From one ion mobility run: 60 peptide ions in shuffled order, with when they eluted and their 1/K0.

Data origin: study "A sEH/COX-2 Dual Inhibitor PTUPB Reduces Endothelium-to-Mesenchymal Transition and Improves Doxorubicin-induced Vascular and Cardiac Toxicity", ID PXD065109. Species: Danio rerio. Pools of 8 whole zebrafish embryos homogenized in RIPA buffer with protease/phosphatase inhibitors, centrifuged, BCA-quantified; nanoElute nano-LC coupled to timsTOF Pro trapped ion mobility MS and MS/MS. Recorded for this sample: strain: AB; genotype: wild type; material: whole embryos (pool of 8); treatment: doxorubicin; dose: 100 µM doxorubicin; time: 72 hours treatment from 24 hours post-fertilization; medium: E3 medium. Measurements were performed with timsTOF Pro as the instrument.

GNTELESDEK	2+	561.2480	18.5	0.846
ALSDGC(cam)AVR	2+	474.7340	21.5	0.800
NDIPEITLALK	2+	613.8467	67.4	0.887
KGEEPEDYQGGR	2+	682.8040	18.8	0.890
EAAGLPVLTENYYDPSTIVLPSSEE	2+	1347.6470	65.3	1.288
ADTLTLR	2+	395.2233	27.7	0.738
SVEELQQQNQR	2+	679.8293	21.9	0.912
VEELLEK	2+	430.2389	27.5	0.768
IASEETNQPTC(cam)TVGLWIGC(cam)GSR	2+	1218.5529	66.9	1.240
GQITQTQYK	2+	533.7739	21.1	0.817
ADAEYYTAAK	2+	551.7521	23.2	0.824
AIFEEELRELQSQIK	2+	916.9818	68.8	1.140
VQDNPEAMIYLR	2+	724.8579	67.1	0.960
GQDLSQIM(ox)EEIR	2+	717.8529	59.9	0.946
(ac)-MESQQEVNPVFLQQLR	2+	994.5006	61.4	1.159
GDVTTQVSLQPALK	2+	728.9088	60.9	0.967
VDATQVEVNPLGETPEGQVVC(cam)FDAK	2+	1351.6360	66.6	1.321
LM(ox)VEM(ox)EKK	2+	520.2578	18.5	0.836
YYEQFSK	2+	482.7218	25.0	0.810
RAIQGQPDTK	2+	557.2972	16.9	0.827
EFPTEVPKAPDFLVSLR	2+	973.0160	68.7	1.151
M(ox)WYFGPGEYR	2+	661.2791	67.4	0.909
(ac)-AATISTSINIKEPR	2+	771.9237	64.7	1.031
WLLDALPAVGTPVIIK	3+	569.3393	68.3	0.868
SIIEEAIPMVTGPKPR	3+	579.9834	68.1	0.872
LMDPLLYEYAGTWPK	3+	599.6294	68.0	0.874
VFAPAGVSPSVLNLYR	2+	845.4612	67.6	1.044
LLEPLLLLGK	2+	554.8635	68.6	0.869
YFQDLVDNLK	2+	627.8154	67.3	0.925
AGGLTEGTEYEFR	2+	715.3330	61.8	0.950
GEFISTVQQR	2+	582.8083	59.7	0.890
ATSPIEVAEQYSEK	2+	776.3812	63.4	0.988
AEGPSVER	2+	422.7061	18.8	0.748
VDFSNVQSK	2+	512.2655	56.3	0.805
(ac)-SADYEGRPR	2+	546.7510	20.7	0.864
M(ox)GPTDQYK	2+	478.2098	18.5	0.759
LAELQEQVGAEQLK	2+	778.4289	60.0	1.006
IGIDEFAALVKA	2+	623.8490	67.9	0.894
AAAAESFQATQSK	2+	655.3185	23.1	0.886
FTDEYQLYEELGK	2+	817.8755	67.0	1.022
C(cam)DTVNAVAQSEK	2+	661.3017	22.9	0.903
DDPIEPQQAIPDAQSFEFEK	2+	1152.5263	64.2	1.176
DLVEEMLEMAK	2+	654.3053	68.0	0.924
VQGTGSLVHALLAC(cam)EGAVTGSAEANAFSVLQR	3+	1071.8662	68.4	1.021
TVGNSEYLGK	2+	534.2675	24.3	0.823
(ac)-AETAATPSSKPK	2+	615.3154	20.2	0.938
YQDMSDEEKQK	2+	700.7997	18.5	0.937
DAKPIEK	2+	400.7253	4.0	0.736
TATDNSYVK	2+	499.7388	19.9	0.821
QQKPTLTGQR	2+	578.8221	19.0	0.855
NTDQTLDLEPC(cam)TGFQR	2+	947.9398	61.1	1.077
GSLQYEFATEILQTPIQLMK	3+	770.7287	68.1	0.942
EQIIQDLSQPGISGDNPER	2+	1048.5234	60.5	1.125
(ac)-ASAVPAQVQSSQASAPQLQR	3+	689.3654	40.4	0.884
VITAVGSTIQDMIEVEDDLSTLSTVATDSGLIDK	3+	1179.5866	68.6	1.230
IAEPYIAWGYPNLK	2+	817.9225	67.6	1.035
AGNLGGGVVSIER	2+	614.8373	61.5	0.937
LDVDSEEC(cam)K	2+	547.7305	22.1	0.841
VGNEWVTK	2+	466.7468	26.4	0.774
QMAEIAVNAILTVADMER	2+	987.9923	68.4	1.152